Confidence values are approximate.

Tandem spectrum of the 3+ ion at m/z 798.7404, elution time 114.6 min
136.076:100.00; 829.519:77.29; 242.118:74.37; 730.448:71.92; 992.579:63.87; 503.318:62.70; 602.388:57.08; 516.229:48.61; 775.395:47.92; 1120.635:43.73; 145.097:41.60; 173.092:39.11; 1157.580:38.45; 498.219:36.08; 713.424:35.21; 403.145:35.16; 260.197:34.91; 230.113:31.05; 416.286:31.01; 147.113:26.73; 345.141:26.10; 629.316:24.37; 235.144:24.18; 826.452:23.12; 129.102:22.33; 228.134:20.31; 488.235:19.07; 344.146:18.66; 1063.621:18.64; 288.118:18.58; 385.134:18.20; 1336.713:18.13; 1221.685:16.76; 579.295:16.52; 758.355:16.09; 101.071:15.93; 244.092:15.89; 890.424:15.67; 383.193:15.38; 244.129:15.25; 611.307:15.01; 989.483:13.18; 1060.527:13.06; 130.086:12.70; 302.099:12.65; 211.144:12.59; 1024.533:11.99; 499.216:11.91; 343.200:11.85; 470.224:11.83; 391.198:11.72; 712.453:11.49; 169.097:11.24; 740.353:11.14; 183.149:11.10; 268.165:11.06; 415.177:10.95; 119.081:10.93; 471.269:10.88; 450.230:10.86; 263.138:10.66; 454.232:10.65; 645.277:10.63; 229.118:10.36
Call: TADDLIEATQDTGAYVQVSGVLK - 99%
Elemental formula: C103H168N26O39; Monoisotopic mass: 2393.1962 Da; Explained intensity: 75%; Protein match: Aspartate ammonia-lyase (aspA, A0AAI8QH55); Residues: 260-282; Order not shown by the fragments: T1-A2, A8-Q10, G20-V21
Peaks accounted for: Imm-Q at 101.071, y1-H2O at 129.102, y1-NH3 at 130.086, Imm-Y at 136.076, a2 at 145.097, y1 at 147.113, b2 at 173.092, int. VQ at 228.134, int. DL at 229.118, int. TQ at 230.113, int. YV-CO at 235.144, int. QD at 244.092, int. VSG at 244.129, y2 at 260.197, int. YV at 263.138, b3 at 288.118, int. ADD at 302.099, int. VSGV at 343.200, int. DDL at 344.146, int. TQD at 345.141, b4-H2O at 385.134, int. YVQ at 391.198, b4 at 403.145, y4 at 416.286, a5 at 488.235, b5-H2O at 498.219, y5 at 503.318, b5 at 516.229, y6 at 602.388, b6-H2O at 611.307, b6 at 629.316, y7-NH3 at 713.424, y7 at 730.448, b7-H2O at 740.353, b7 at 758.355, y8 at 829.519, y9 at 992.579, y10 at 1063.621, y11 at 1120.635, y12 at 1221.685, y13 at 1336.713

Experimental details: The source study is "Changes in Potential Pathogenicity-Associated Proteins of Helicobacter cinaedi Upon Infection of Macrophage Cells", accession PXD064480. Organism of origin: Helicobacter cinaedi CCUG 18818 = ATCC BAA-847. Conditions of this sample: strain: ATCC BAA-847. Proteolysis was carried out with trypsin. The mass spectrometer used for acquisition was Q Exactive HF.